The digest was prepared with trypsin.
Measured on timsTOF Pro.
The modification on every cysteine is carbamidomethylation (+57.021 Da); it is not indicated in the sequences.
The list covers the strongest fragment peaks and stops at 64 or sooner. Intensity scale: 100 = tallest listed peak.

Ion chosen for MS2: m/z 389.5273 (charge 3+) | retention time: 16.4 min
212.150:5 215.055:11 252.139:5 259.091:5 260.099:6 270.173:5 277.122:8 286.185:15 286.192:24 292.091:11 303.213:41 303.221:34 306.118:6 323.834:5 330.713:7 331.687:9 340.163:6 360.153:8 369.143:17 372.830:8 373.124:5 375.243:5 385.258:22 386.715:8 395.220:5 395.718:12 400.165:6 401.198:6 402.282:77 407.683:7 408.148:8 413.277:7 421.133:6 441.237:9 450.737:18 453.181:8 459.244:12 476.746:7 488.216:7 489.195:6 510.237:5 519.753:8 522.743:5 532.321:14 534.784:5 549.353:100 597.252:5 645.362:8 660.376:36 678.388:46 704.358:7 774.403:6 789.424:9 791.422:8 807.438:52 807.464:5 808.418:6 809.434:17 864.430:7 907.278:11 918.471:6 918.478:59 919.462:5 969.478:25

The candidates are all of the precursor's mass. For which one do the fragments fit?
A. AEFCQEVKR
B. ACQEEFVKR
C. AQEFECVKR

Option B, ACQEEFVKR. Per candidate, the matched b and y ions number 2 for A, 5 for B and 2 for C.

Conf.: 99%
Matched peaks:
ion	m/z
internal EE	259.091
y2-NH3	286.185
y2	303.213
y3-NH3	385.258
y6-H2O++	395.220
y3	402.282
y7-H2O++	459.244
b8-NH3++	488.216
y4-NH3	532.321
y4	549.353
y5-H2O	660.376
y5	678.388
y6-H2O	789.424
y6	807.438
y7-NH3	918.471